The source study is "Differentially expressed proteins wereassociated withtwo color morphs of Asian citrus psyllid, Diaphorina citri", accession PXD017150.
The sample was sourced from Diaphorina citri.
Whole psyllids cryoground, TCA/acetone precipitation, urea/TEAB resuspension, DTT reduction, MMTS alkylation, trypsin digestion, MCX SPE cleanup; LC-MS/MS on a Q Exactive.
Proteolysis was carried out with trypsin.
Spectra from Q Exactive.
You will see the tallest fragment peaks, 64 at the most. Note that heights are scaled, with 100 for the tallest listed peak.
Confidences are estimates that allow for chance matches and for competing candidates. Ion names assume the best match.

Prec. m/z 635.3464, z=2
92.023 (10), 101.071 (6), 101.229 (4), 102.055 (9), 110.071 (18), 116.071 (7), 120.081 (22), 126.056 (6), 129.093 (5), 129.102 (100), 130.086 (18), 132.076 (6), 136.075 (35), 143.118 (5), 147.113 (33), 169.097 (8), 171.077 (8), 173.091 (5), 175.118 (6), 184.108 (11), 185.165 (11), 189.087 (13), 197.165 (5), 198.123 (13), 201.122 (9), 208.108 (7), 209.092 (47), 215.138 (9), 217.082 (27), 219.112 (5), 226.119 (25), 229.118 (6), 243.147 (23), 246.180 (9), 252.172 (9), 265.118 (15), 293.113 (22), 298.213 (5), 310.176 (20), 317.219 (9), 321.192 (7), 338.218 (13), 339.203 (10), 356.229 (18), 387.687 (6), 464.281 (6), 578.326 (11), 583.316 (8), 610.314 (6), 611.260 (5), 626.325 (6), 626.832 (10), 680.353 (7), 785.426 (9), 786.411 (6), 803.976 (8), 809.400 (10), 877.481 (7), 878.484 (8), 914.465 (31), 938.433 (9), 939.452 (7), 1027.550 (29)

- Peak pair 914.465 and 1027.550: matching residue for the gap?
  The observed gap, 113.085, agrees with the residue mass of leucine or isoleucine (L/I), 113.084.

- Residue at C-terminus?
  Lysine, written K.

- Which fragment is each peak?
  147.113 -> y1, 246.180 -> y2, 317.219 -> y3, 464.281 -> y4, 785.426 -> y7, 914.465 -> y8, 1027.550 -> y9, 578.326 -> y10++, 243.147 -> b2, 356.229 -> b3, 129.102 -> y1-H2O, 130.086 -> y1-NH3, 226.119 -> b2-NH3, 338.218 -> b3-H2O, 339.203 -> b3-NH3, 626.832 -> precursor-NH3++, 102.055 -> Imm-E, 120.081 -> Imm-F, 136.075 -> Imm-Y

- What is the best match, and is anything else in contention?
  NKLESYAFAVK (confident)

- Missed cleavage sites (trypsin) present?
  1 left uncut: after K2.

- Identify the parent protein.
  Heat shock 70 kDa protein cognate 2-like (LOC103506759, A0A1S4E8V6), residues 540 to 550; it is shared, with other genes numbering 1.

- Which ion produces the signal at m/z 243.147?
  What appears at m/z 243.147 is b2, namely the first 2 residues (NK), charge 1+.